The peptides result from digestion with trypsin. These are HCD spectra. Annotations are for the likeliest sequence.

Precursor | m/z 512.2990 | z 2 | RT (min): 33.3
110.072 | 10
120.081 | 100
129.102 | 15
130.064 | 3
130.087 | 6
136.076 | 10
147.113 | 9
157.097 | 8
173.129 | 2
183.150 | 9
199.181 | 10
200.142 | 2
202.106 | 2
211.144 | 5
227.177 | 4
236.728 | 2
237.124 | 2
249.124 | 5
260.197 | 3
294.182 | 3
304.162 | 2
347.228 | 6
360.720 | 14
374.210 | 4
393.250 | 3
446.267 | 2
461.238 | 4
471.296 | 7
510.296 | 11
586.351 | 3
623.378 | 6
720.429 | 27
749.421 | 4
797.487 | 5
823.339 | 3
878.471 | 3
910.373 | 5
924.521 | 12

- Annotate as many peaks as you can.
  immonium F = 120.081; y6 = 720.429; a2 = 129.102; y6(2+) = 360.720; y8 = 924.521; y4 = 510.296; immonium Y = 136.076; y1 = 147.113; int(PI-CO) = 183.150; b2 = 157.097; y1-NH3 = 130.087; y3 = 347.228; y5 = 623.378; int(PI) = 211.144; int(PIYS) = 461.238; int(PIY) = 374.210; y2 = 260.197; b3 = 304.162

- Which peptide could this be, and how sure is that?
  VGFPIYSIK - 99%

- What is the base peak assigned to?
  The signal at m/z 120.081 is annotated immonium F: the immonium ion of phenylalanine.

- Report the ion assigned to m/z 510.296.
  At m/z 510.296: y4, corresponding to the last 4 residues (YSIK), charge 1+.